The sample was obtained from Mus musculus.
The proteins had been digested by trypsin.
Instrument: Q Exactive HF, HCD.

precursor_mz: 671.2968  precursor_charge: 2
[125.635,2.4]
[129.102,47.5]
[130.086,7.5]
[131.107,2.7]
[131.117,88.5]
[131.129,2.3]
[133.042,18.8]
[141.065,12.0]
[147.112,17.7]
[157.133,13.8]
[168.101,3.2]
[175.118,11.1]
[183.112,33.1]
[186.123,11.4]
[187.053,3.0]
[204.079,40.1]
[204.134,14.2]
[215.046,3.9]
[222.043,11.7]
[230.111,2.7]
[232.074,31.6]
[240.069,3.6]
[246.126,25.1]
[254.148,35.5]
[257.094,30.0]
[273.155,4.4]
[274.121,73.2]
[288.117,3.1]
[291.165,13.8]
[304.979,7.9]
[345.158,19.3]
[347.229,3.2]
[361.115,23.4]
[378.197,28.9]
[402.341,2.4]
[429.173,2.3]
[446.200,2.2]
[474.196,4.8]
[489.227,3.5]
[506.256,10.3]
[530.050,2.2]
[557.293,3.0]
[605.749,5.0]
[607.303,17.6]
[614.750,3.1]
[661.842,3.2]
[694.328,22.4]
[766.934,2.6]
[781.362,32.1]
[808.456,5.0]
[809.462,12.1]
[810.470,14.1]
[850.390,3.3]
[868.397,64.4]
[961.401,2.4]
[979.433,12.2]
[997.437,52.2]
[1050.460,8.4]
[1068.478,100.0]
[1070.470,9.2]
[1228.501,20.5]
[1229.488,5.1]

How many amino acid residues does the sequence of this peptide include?
Number of residues: 13.

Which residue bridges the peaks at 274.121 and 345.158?
With a residue mass of 71.037, alanine (A) matches the gap of 71.037.

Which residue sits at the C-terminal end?
Lysine (K)

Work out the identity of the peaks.
147.112 (y1), 204.134 (y2), 291.165 (y3), 378.197 (y4), 506.256 (y5), 607.303 (y6), 694.328 (y7), 781.362 (y8), 868.397 (y9), 997.437 (y10), 1068.478 (y11), 1228.501 (y12), 614.750 (y12 2+), 274.121 (b2), 345.158 (b3), 474.196 (b4), 129.102 (y1-H2O), 130.086 (y1-NH3), 186.123 (y2-H2O), 273.155 (y3-H2O), 489.227 (y5-NH3), 850.390 (y9-H2O), 979.433 (y10-H2O), 1050.460 (y11-H2O), 605.749 (y12-H2O 2+), 246.126 (a2), 204.079 (internal C(+57.02)A-CO), 230.111 (internal TQ), 232.074 (internal C(+57.02)A), 288.117 (internal AES), 361.115 (internal C(+57.02)AE), 133.042 (C(cam) immonium)

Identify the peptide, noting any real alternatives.
IC(+57.02)AESSSTQSSGK
Chance of being right: 0.99